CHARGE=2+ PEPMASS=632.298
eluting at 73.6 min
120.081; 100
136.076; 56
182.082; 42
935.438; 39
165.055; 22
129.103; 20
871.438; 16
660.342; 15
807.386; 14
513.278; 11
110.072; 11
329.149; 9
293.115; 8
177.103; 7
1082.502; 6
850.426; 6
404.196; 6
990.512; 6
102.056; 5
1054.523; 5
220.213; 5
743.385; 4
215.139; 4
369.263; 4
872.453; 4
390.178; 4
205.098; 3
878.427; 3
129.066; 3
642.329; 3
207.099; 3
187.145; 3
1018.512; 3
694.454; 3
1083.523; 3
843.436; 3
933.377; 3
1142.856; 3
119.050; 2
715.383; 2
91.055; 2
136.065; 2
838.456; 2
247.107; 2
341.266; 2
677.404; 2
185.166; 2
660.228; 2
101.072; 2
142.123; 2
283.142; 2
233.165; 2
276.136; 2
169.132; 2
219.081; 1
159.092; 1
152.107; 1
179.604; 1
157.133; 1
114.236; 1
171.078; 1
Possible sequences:
  RLNEFM(+15.99)AGFY (99%)
Modified residues: oxidation on M6 | Formula: C58H82N14O16S | Calculated monoisotopic mass: 1262.5754 Da | Explained intensity: 71% | Cleavages seen: 6 of 9 | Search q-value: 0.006 | Measured neutral mass: 1262.581 Da
Explained peaks: 120.08 imm F, 136.08 imm Y, 182.08 y1+, 935.44 b8+, 871.44 b8-CH4SO+, 660.34 b5+, 807.39 b6+, 513.28 b4+, 329.15 y2+, 177.10 GF-CO internal, 1082.50 b9+, 850.43 a7+, 404.20 b6++, 102.06 imm E, 743.39 b6-CH4SO+, 205.10 GF internal, 878.43 b7+, 129.07 AG internal, 642.33 b5-H2O+, 1018.51 b9-CH4SO+, 101.07 AG-CO internal, 276.14 AGF internal, 219.08 M(+15.99)A internal

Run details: Sample organism: Homo sapiens. Conditions of this sample: extract: MHC class I immunoprecipitated peptides. The analysis was done without digesting the sample with a protease. Run on orbitrap.